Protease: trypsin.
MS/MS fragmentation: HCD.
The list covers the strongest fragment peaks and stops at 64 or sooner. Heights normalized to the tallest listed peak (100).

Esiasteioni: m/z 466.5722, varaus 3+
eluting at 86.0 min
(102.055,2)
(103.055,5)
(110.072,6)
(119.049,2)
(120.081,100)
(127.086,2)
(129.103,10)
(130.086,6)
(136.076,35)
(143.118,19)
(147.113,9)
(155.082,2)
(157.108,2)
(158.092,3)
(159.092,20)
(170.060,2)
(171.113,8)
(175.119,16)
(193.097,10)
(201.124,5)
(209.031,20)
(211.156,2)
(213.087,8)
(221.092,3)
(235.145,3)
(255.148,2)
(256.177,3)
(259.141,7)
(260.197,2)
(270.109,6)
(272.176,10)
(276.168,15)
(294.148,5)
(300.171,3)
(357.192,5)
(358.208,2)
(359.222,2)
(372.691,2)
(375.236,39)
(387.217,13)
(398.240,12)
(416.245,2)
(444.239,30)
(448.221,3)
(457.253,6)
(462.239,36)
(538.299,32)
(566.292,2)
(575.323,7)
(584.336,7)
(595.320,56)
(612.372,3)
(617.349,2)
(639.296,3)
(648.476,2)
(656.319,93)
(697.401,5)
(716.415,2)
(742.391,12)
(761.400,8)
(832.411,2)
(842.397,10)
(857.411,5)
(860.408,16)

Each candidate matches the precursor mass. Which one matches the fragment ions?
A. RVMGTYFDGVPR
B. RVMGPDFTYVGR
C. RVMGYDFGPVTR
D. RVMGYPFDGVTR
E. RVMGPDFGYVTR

Answer: E, RVMGPDFGYVTR. Matched b and y ions: 5 for A, 8 for B, 6 for C, 6 for D and 12 for E.

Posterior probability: 99%
Identified fragments:
y1	175.119
y2	276.168
y3	375.236
y4	538.299
y5	595.320
y6	742.391
y7	857.411
b2	256.177
b3	387.217
b4	444.239
b6	656.319
b8	860.408
y1-H2O	157.108
y1-NH3	158.092
y2-NH3	259.141
y3-NH3	358.208
b6-NH3	639.296
b8-H2O	842.397
a3	359.222
a4	416.245
a8	832.411
int(GP-CO)	127.086
int(GP)	155.082
int(GY-CO)	193.097
int(VT)	201.124
int(PD)	213.087
int(GY)	221.092
int(GPD)	270.109
Imm-F	120.081
Imm-Y	136.076